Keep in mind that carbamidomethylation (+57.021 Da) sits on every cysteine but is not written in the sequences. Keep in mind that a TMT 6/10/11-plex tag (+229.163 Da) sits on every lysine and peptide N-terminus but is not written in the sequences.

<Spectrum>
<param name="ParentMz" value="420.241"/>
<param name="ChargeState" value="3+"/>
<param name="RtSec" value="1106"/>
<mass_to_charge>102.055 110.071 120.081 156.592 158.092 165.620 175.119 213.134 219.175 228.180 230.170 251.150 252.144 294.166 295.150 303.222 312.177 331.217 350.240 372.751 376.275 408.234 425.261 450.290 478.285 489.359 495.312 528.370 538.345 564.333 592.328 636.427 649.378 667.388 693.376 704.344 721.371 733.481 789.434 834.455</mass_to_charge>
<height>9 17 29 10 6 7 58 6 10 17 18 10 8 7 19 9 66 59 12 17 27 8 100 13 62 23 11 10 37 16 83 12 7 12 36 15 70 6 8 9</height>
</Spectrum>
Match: TFNELIHR
Reliability: high, 99%
Mods: only the fixed ones | Calculated mass: 1257.7033 Da | Explained intensity: 83% | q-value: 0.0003 | From protein: 5-demethoxyubiquinone hydroxylase, mitochondrial (COQ7, G0S9I3) | Position in protein: 129-136
Ions assigned: imm(E) = 102.055, imm(H) = 110.071, imm(F) = 120.081, y2++ = 156.592, y1-NH3+ = 158.092, y1+ = 175.119, y3++ = 213.134, tag ion = 230.170, internal IH = 251.150, y2-H2O+ = 294.166, y2-NH3+ = 295.150, a1+ = 303.222, y2+ = 312.177, b1+ = 331.217, y3-NH3+ = 408.234, y3+ = 425.261, a2+ = 450.290, b2+ = 478.285, y4+ = 538.345, a3+ = 564.333, b3+ = 592.328, y5-H2O+ = 649.378, y5+ = 667.388, a4+ = 693.376, b4-NH3+ = 704.344, b4+ = 721.371, b5+ = 834.455

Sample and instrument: Origin (species): Thermochaetoides thermophila. Digestion enzyme: trypsin. Tandem mass spectra were obtained on Q Exactive Plus by means of HCD fragmentation.